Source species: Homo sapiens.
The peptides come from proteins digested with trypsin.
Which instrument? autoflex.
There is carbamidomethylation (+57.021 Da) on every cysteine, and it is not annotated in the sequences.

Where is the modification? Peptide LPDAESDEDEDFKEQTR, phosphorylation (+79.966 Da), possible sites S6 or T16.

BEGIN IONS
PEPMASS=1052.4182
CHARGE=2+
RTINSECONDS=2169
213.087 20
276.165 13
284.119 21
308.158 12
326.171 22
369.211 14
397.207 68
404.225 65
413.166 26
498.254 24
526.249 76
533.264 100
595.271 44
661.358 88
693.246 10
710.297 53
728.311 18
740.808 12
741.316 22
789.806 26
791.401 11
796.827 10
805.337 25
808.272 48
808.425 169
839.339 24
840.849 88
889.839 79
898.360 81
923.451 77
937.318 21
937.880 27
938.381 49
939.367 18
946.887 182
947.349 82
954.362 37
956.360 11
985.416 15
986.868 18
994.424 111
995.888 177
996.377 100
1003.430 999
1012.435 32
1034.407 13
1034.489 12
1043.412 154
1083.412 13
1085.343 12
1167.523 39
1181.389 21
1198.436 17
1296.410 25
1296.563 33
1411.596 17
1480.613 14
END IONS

y4 at 533.264, y5 at 661.358 and y6 at 808.425 will fit S6 but will not fit T16. Site = S6; peptide = LPDAES(ph)DEDEDFKEQTR.

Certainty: 0.99
Marked peaks: 1003.43 (precursor-H3PO4 2+) | 946.89 (y16-H3PO4 2+) | 995.89 (y16 2+) | 808.43 (y6) | 1043.41 (precursor-H2O 2+) | 533.26 (y4) | 840.85 (y14-H3PO4 2+) | 661.36 (y5) | 947.35 (y15 2+) | 898.36 (y15-H3PO4 2+) | 889.84 (y14 2+) | 923.45 (y7) | 526.25 (b5) | 397.21 (b4) | 404.23 (y3) | 710.30 (b7-H3PO4) | 808.27 (b7) | 595.27 (b6-H3PO4) | 1167.52 (y9) | 954.36 (b9-H3PO4) | 1296.56 (y10) | 413.17 (int PDAE) | 789.81 (y12 2+) | 1296.41 (b11) | 805.34 (y13-H3PO4 2+) | 839.34 (b8-H3PO4) | 498.25 (a5) | 326.17 (b3) | 937.32 (b8) | 1181.39 (b10) | 213.09 (int PD) | 986.87 (y16-H2O 2+) | 1198.44 (b11-H3PO4) | 1411.60 (y11) | 369.21 (a4) | 1480.61 (y12-H3PO4) | 276.17 (y2) | 1083.41 (b10-H3PO4) | 1034.49 (y8-H2O) | 740.81 (y12-H3PO4 2+) | 308.16 (b3-H2O) | 791.40 (y6-NH3) | 956.36 (b16-H2O 2+) | 693.25 (b6)